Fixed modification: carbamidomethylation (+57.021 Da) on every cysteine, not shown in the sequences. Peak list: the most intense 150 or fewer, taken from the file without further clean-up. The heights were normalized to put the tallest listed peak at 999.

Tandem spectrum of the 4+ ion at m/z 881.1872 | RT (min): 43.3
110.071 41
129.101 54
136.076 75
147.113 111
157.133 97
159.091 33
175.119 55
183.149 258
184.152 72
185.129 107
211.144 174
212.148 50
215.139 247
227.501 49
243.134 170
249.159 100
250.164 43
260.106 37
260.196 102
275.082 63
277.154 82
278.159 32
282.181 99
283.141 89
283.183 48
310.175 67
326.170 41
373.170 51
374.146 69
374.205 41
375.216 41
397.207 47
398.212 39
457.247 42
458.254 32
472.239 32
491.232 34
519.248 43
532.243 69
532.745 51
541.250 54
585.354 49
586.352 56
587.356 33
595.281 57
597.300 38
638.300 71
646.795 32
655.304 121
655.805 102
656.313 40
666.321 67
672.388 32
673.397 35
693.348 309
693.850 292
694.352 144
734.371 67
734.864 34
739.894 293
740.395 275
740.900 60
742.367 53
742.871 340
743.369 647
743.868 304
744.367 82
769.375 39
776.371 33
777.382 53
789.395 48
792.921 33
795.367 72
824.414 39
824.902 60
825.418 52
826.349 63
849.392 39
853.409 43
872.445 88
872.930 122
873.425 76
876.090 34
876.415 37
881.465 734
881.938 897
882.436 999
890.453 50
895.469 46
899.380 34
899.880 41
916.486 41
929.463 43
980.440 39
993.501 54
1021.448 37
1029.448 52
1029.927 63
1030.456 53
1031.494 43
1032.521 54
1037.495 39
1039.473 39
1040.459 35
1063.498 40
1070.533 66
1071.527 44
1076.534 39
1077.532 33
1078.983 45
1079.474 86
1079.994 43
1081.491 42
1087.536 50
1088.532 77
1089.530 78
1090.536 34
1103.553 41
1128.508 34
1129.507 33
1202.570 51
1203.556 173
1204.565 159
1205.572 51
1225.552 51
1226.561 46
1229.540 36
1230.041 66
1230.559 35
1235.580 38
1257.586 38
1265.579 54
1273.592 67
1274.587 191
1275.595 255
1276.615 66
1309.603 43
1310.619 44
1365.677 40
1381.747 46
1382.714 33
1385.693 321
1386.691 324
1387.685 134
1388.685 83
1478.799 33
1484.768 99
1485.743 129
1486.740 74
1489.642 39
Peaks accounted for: 147.113 -> y(1); 310.175 -> y(2); 597.300 -> y(4); 824.414 -> y(6); 895.469 -> y(7); 1032.521 -> y(8); 1103.553 -> y(9); 1385.693 -> y(12); 693.348 -> y(12)^2; 1484.768 -> y(13); 742.871 -> y(13)^2; 872.445 -> y(15)^2; 929.463 -> y(16)^2; 243.134 -> b(2); 1037.495 -> b(10); 519.248 -> b(10)^2; 776.371 -> b(15)^2; 129.101 -> y(1)-H2O; 734.371 -> y(13)-NH3^2; 890.453 -> b(9)-H2O; 215.139 -> a(2); 283.141 -> internal PGQ; 374.146 -> internal NCV; 491.232 -> internal PGQAH; 595.281 -> internal PSSSHV; 110.071 -> immonium H; 136.076 -> immonium Y; 159.091 -> immonium W; 693.850 -> y(12)^2+i; 694.352 -> y(12)^2+2i; 1386.691 -> y(12)+i; 1387.685 -> y(12)+2i; 1388.685 -> y(12)+3i
Leading candidate: IEPSSSHVAEGQTLDLNCVVPGQAHAQVTWYK [0.90]
Chemical formula: C154H237N43O50S; Monoisotopic mass: 3520.7045 Da; Precursor mass error: +4.3 ppm; Intensity explained: 25%; Taxon: Bos taurus; Precursor neutral mass: 3520.720 Da; Stretches of unproven order: I1-E2, P3-E10, G11-D15, C18-V19, P21-Q23, Q27-V28, T29-W30

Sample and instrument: organism=Bos taurus. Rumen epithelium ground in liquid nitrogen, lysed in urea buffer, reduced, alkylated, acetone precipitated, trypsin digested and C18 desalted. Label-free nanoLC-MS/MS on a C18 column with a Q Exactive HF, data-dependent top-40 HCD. Conditions of this sample: strain: Holstein; material: rumen epithelium. Proteolysis: trypsin. Setup: Q Exactive HF, HCD.